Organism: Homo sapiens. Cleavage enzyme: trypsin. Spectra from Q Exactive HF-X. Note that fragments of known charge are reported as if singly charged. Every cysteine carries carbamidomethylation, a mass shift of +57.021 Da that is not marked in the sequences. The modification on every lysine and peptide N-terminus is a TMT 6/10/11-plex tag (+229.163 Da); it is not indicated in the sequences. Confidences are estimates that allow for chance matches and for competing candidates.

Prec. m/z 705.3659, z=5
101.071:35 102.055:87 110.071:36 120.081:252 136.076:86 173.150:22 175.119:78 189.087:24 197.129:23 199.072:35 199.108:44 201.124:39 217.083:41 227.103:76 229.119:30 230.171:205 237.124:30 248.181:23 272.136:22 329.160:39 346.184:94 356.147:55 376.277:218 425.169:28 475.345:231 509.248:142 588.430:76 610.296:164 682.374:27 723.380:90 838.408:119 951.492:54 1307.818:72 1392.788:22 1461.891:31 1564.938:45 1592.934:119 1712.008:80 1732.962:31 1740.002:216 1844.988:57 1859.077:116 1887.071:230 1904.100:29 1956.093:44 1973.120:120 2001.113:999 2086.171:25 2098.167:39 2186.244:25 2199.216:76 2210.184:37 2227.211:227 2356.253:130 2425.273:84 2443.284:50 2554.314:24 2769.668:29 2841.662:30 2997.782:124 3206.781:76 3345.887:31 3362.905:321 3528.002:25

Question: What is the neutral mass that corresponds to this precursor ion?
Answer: With 1.00728 as the proton mass, (m/z − 1.00728) × 5 = 3521.793 Da.

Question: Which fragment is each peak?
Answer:
175.119: y1+
346.184: y3+
509.248: y4+
610.296: y5+
723.380: y6+
838.408: y7+
951.492: y8+
1307.818: b5+
1461.891: b7+
1592.934: b8+
1740.002: b9+
1887.071: b10+
2001.113: b11+
2098.167: b12+
2227.211: b13+
2356.253: b14+
2443.284: b15+
272.136: y2-NH3+
329.160: y3-NH3+
2210.184: b13-NH3+
2425.273: b15-H2O+
2554.314: b16-H2O+
1564.938: a8+
1712.008: a9+
1859.077: a10+
1973.120: a11+
2199.216: a13+
189.087: int. ES-CO
199.072: int. ES-H2O
199.108: int. PE-CO
201.124: int. LD-CO
217.083: int. ES
227.103: int. PE
229.119: int. LD
356.147: int. PEE
102.055: E immonium
120.081: F immonium
136.076: Y immonium
230.171: intact tag

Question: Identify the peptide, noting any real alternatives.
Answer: MMTKKPGMFFNPEESELDLTYGNR
Confidence: confident, 99%
Other candidates: none in contention